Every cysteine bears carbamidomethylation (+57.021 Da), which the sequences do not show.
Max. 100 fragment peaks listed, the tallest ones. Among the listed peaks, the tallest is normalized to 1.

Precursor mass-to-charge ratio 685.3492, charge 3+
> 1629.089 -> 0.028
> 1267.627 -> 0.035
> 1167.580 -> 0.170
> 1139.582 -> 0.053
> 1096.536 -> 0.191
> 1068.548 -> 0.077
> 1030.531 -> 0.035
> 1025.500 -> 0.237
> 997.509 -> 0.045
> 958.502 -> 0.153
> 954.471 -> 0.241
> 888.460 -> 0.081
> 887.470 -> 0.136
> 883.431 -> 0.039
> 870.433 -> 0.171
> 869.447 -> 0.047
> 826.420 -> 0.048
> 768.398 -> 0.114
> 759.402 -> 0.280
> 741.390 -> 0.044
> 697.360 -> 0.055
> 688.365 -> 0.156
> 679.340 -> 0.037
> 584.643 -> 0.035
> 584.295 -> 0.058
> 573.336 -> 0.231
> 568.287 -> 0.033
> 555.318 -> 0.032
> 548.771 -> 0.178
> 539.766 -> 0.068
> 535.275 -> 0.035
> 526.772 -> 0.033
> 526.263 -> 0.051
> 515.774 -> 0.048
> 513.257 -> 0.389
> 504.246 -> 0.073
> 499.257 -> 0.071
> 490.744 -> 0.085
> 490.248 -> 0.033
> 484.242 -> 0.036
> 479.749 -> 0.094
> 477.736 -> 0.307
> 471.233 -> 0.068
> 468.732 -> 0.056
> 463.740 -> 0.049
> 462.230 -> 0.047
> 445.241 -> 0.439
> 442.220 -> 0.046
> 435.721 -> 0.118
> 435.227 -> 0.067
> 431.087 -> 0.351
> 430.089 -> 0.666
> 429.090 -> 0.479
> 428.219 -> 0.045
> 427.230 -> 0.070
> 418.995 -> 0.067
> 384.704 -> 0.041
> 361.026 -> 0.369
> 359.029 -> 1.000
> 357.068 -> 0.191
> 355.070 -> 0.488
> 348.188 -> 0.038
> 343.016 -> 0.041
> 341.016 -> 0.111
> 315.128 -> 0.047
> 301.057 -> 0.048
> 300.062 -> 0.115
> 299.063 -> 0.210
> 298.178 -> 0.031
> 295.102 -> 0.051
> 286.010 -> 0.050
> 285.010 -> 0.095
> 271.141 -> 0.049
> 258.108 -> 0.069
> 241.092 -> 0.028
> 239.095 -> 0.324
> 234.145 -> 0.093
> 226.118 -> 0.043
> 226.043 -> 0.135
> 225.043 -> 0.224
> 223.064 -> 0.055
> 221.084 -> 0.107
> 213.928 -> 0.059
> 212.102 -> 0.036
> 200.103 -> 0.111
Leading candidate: AGADRPK(+72.02)GEAAAQADKPNSK
Estimated confidence: very likely
Modifications: lactylation on K7 | Molecular formula: C84H140N28O32 | Share of listed intensity explained: 45% | Cleavages seen: 15 of 19 | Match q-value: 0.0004 | From protein: Inhibitor of growth protein 1 (ING1, Q9UK53) | Residues: 272-291 | Stretches of unproven order: A1-A3, G8-E9, S19-K20
Annotated peaks:
234.145	y2 +SK
348.188	y3 +N
445.241	y4 +P
573.336	y5 +K
688.365	y6 +D
759.402	y7 +A
887.470	y8 +Q
958.502	y9 +A
479.749	y9^2
200.103	b3 +AGA
315.128	b4 +D
471.233	b5 +R
568.287	b6 +P
768.398	b7 +K(+72.02)
384.704	b7^2
954.471	b9 +GE
477.736	b9^2
1025.500	b10 +A
513.257	b10^2
1096.536	b11 +A
548.771	b11^2
1167.580	b12 +A
584.295	b12^2
427.230	y4-18
428.219	y4-17
555.318	y5-18
741.390	y7-18
869.447	y8-18
870.433	y8-17
435.227	y8-18^2
435.721	y8-17^2
468.732	b9-18^2
504.246	b10-18^2
539.766	b11-18^2
997.509	a10
1068.548	a11
1139.582	a12
679.340	prec-18^3
212.102	int PN
258.108	int GEA
271.141	int AAQ
298.178	int PK(+72.02)
484.242	int PK(+72.02)GE

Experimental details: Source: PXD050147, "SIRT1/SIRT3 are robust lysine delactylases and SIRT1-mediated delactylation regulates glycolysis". The sample was obtained from Homo sapiens. Experimental condition: strain: HepG2; material: cells; health: hepatoblastoma; genotype: SIRT1 knockout; extract: lysine lactylation peptide enrichment (pan anti-Kla). Digestion was done with trypsin. MS/MS on Q Exactive HF, fragmentation by HCD.